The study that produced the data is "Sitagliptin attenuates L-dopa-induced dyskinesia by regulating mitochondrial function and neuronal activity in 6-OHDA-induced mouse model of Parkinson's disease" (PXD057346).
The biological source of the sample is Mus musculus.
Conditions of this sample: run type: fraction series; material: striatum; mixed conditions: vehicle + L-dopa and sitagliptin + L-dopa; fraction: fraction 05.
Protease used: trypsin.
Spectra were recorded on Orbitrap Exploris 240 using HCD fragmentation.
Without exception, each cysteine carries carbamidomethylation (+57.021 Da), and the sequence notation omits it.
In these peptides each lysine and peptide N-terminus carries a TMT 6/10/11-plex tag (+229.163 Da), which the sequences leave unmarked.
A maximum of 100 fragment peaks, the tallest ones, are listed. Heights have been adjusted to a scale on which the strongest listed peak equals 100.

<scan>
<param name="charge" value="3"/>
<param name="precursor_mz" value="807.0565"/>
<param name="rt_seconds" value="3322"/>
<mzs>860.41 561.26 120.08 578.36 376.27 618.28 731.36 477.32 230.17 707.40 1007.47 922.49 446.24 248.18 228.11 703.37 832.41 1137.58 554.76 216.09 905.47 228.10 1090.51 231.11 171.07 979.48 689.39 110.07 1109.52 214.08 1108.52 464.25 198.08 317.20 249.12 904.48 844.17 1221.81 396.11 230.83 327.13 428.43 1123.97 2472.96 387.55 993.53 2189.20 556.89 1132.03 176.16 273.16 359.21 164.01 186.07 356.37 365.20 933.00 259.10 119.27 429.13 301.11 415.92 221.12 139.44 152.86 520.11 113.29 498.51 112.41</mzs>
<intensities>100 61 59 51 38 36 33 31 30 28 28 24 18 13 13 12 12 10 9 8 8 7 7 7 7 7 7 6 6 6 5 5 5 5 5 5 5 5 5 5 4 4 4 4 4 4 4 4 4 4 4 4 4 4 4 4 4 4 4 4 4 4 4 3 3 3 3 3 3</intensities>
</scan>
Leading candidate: SEN(deam)GLEFTSSGSANTETTK
Confidence: almost certain
Modified residues: deamidation on N3
Molecular formula: C95[13C]8H165N23[15N]2O41
Precursor error: -13.5 ppm
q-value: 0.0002
Protein match: Non-selective voltage-gated ion channel VDAC1 (Vdac1, Q60932)
Protein positions: 48-66
Precursor neutral mass: 2418.148 Da
Assignments:
immonium F 120.08
internal-NT-18 198.08
internal-NT 216.09
internal-FT-28 221.12
intact tag 230.17
internal-FT-18 231.11
internal-FT 249.12
b_1 317.20
y_1 376.27
b_2 446.24
y_2 477.32
b_3 561.26
y_3 578.36
b_4 618.28
y_4-18 689.39
a_5 703.37
y_4 707.40
b_5 731.36
a_6 832.41
b_6 860.41
y_6-18 904.48
y_6-17 905.47
y_6 922.49
a_7 979.48
y_7 993.53
b_7 1007.47
b_8-18 1090.51
b_8 1108.52
b_8 iso1 1109.52
y_9 1137.58